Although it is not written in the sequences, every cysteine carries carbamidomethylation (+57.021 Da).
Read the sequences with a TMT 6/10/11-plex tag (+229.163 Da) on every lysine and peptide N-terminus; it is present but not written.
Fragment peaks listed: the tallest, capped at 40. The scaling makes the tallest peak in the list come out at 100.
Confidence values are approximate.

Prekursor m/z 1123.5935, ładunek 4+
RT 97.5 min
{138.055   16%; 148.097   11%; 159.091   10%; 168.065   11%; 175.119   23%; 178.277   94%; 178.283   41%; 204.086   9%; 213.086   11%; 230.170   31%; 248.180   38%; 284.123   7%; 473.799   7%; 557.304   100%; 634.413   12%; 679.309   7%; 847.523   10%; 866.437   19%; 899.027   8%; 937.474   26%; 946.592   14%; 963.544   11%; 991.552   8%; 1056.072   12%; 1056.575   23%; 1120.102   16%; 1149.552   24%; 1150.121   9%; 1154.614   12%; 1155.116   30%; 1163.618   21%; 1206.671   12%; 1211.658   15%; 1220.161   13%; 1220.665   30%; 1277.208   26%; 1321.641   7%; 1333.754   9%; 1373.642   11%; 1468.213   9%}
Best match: KYIVNVYQISEEGEQSLILSTSQTTAPDAPPDPAVDR as its M+1 isotope (probable, 90%)
PTMs: only the fixed ones | Monoisotopic mass: 4489.3270 Da | Intensity explained: 53%
Interpreted peaks: 557.304 [y5], 230.170 [whole tag], 1220.665 [b17++ iso1], 1155.116 [b16-NH3++], 937.474 [y9], 1149.552 [y11], 175.119 [y1], 1056.575 [b14++ iso1], 1163.618 [b16++], 866.437 [y8], 1120.102 [b15++], 1211.658 [b17-NH3++], 1220.161 [b17++], 1154.614 [b16-H2O++], 1056.072 [b14++], 213.086 [internal PD], 991.552 [b13++], 284.123 [internal APD], 1321.641 [y13]

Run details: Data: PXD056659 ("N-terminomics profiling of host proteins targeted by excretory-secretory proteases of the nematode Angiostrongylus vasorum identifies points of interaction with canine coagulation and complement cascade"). Species listed for the study: Canis lupus familiaris and Angiostrongylus vasorum. The sample: material: plasma (citrate); health: healthy; tmt channels: Angiostrongylus vasorum ESP-treated and PBS control, 5 dogs each; extract: post-polymer N-terminal peptides (TAILS). Protease for the digest: trypsin. Recorded with HCD fragmentation (instrument: Orbitrap Fusion Lumos).